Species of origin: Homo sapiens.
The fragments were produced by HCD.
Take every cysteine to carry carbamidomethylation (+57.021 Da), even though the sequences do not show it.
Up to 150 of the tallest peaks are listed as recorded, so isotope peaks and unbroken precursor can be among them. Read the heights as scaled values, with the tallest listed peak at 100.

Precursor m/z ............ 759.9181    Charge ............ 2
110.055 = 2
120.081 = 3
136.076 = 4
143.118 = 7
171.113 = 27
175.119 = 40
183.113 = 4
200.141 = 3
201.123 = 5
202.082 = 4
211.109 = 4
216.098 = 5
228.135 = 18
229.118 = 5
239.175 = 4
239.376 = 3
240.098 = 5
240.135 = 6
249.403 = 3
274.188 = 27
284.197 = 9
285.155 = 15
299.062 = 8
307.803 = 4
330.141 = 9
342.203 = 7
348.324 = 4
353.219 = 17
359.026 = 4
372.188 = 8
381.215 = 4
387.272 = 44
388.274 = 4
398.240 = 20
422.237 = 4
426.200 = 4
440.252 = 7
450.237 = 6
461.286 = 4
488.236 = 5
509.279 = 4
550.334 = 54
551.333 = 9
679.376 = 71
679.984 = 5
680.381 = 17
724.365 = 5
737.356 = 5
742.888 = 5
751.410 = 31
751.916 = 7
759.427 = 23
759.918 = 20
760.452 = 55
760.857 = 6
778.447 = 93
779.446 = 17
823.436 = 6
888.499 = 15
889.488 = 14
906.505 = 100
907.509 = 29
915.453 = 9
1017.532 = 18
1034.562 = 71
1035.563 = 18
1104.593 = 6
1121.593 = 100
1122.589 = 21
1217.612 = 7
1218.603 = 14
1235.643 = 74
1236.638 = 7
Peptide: LGLNSQQVEYLVR
P(correct): 0.99
Elemental formula: C67H111N19O21
Intensity explained: 81%
Cleavages seen: 11 of 12
Source protein: Putative aspartate aminotransferase, cytoplasmic 2 (GOT1L1, Q8NHS2)
Taxon: Homo sapiens
Neutral mass: 1517.822 Da
Residues whose order the peaks leave open: L1-G2
Fragment ions:
  175.119 y1
  274.188 y2
  387.272 y3
  550.334 y4
  679.376 y5
  778.447 y6
  906.505 y7
  1034.562 y8
  1121.593 y9
  1235.643 y10
  171.113 b2
  284.197 b3
  398.240 b4
  888.499 y7-H2O
  1017.532 y8-NH3
  1218.603 y10-NH3
  381.215 b4-NH3
  724.365 b7-NH3
  823.436 b8-NH3
  143.118 a2
  751.410 p-NH3²⁺
  759.918 p²⁺
  200.141 internal LN-CO
  201.123 internal VE-CO
  202.082 internal NS
  211.109 internal VE-H2O
  216.098 internal SQ
  228.135 internal LN
  229.118 internal VE
  285.155 internal GLN
  330.141 internal NSQ
  372.188 internal GLNS
  136.076 Imm-Y
  388.274 y3 M+1
  551.333 y4 M+1
  680.381 y5 M+1
  751.916 p-NH3²⁺ M+1
  779.446 y6 M+1
  907.509 y7 M+1
  1035.563 y8 M+1
  1122.589 y9 M+1
  1236.638 y10 M+1